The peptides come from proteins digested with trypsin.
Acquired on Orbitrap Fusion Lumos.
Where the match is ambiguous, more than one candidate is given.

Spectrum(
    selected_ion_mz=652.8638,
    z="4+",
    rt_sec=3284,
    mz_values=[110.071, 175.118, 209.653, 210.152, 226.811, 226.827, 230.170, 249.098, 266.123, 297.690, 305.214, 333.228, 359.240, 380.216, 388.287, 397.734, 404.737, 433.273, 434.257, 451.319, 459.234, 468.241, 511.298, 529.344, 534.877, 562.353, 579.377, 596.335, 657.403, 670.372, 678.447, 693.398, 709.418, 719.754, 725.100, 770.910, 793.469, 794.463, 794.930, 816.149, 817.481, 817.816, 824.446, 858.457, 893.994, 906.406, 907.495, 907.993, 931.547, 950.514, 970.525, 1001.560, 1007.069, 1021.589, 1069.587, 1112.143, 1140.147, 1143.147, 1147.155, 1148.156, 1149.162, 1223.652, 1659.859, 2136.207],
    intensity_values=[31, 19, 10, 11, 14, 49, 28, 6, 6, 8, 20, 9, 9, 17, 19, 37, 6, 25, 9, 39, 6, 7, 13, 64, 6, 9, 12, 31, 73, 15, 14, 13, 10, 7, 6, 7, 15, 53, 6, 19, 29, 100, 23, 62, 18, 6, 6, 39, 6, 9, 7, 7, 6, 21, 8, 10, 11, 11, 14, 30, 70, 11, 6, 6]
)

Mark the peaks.
110.07 = immonium H, 175.12 = y1, 266.12 = int. HQ, 305.21 = whole tag, 359.24 = y3, 397.73 = y7²⁺, 433.27 = b1, 511.30 = y10²⁺, 529.34 = y5, 562.35 = int. EK[+304.2071], 596.34 = b2, 657.40 = y6, 693.40 = b6²⁺, 709.42 = b3, 794.46 = y7, 824.45 = b4, 858.46 = b10²⁺, 907.99 = b11²⁺, 950.51 = y15²⁺, 1021.59 = y10, 1223.65 = y12

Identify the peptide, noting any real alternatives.
[+304.2071]-QYLDEK[+304.2071]SDGAVHQGIIAR
Posterior probability: 99%

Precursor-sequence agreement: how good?
The expected m/z is 652.8639, making the error -0.2 ppm.

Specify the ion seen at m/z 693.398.
The m/z 693.398 peak is b6²⁺, meaning the first 6 residues (QYLDEK), charge 2+.

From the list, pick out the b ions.
b1, b2, b3, b4, b6, b10 and b11.